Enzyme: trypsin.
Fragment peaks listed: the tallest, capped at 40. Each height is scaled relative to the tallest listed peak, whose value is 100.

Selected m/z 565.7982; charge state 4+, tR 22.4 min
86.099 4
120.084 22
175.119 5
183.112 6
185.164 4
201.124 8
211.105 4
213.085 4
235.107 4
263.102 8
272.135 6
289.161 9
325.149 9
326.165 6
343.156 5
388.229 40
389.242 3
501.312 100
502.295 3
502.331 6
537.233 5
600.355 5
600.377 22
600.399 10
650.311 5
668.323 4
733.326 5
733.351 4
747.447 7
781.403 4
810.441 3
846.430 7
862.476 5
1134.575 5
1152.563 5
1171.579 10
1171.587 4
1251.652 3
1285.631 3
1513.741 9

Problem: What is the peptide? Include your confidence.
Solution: EVNPDIIKNEVFDFVIVNR
Confidence in the match: 99%

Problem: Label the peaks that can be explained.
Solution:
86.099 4 unassigned
120.084 22 unassigned
175.119 5 y1
183.112 6 unassigned
185.164 4 unassigned
201.124 8 a2
211.105 4 b2-H2O
213.085 4 int(PD)
235.107 4 int(FD-CO)
263.102 8 int(FD)
272.135 6 y2-NH3
289.161 9 y2
325.149 9 b3-H2O
326.165 6 unassigned
343.156 5 b3
388.229 40 y3
389.242 3 unassigned
501.312 100 y4
502.295 3 unassigned
502.331 6 unassigned
537.233 5 b5-H2O
600.355 5 unassigned
600.377 22 y5
600.399 10 unassigned
650.311 5 b6-H2O
668.323 4 b6
733.326 5 unassigned
733.351 4 unassigned
747.447 7 y6
781.403 4 b7
810.441 3 unassigned
846.430 7 unassigned
862.476 5 y7
1134.575 5 b10-H2O
1152.563 5 unassigned
1171.579 10 unassigned
1171.587 4 unassigned
1251.652 3 b11
1285.631 3 unassigned
1513.741 9 b13

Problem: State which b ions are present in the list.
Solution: b3, b6, b7, b11 and b13.

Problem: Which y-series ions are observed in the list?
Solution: y1, y2, y3, y4, y5, y6 and y7.

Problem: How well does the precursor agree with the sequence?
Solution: We calculate m/z 565.8048, so the error is -11.6 ppm.